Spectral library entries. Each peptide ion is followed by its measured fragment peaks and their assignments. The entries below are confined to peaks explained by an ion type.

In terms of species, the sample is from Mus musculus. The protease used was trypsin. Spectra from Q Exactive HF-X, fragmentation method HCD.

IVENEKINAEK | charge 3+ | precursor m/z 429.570
102.0555		22 [immonium E]
129.1024		100 [y1-H2O]
130.0865		43 [y1-NH3]
147.1130		55 [y1]
185.1651		41 [a2]
461.2364		11 [y4]
473.2531		13 [y8++]
528.7670		24 [y9-H2O++]
537.7759		28 [y9++]
574.3193		11 [y5]
587.3094		37 [y10++]
Chance of being right: 0.99